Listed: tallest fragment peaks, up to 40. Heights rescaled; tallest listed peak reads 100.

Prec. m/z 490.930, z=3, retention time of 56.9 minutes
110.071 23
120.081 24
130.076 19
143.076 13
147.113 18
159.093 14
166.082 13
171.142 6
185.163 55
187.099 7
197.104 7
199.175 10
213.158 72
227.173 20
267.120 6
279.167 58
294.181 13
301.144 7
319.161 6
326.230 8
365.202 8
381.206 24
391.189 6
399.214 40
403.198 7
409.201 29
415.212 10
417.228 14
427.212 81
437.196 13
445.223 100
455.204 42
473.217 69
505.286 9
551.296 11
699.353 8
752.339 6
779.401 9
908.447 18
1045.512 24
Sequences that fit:
1) VNVLHELDWAFK - 99%
Mods: none | Elemental formula: C70H103N17O18 | Share of listed intensity explained: 19% | Backbone bonds with an ion: 6 of 11 | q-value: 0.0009 | Neutral mass: 1469.768 Da | Residues the ladder does not order: V1-L4, L7-D8, W9-A10
Ion assignments: 110.07 Imm-H, 120.08 Imm-F, 147.11 y1+, 159.09 Imm-W, 294.18 y2+, 381.21 y6-H2O++, 551.30 y4+, 779.40 y6+, 908.45 y7+, 1045.51 y8+

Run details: Protein cleavage by trypsin.